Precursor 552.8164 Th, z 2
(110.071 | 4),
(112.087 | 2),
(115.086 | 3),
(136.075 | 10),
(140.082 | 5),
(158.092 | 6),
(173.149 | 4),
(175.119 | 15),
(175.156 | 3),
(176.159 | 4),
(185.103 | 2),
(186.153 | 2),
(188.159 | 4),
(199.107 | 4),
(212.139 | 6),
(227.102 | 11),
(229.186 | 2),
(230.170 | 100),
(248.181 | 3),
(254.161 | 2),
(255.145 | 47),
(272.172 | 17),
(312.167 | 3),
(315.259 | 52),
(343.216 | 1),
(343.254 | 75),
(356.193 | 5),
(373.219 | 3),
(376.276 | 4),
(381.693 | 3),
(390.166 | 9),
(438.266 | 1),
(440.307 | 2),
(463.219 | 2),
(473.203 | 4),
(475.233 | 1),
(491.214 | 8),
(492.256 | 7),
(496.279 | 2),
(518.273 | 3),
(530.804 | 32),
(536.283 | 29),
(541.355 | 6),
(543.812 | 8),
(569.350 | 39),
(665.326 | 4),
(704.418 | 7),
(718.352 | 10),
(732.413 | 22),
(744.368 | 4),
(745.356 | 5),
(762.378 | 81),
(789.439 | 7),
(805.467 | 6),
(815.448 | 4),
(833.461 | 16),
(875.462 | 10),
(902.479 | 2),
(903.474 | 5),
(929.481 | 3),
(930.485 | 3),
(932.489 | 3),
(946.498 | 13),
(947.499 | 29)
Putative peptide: [TMT6plex]-LPEYTPR, probability 0.99
Modifications: a TMT 6/10/11-plex tag on the N-terminus; Molecular formula: C48[13C]4H82N11[15N]O14; Calculated monoisotopic mass: 1103.6178 Da; Cleavages seen: 6 of 6; Protein: Protein RCC2 (Rcc2, Q8BK67); Residues: 512-518; Protein's organism: Mus musculus
Peak annotations: tag ion at 230.17 | y6 at 762.38 | b1 at 343.25 | a1 at 315.26 | y2-NH3 at 255.15 | b3 at 569.35 | y4 at 536.28 | b4 at 732.41 | y2 at 272.17 | b5 at 833.46 | y1 at 175.12 | internal PE at 227.10 | Y immonium at 136.08 | internal PEY at 390.17 | internal PEYT at 491.21 | precursor-H2O++ at 543.81 | a4 at 704.42 | a3 at 541.36 | a5 at 805.47 | y1-NH3 at 158.09 | y3-NH3 at 356.19 | y6-NH3 at 745.36 | y5 at 665.33 | b5-H2O at 815.45 | internal TP at 199.11 | y6-H2O at 744.37 | y6++ at 381.69 | y3 at 373.22 | y4-H2O at 518.27 | R-NH3 immonium at 112.09 | b2 at 440.31 | y2-H2O at 254.16

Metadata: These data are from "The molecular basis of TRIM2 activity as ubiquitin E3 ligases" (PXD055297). The study covers Homo sapiens and Mus musculus. Sample conditions: method: TMT isobaric labelling, high pH reversed-phase fractionation, nanoLC-MS/MS DDA; fraction: fraction 11. Proteins were cut into peptides with trypsin. Fragmented by HCD.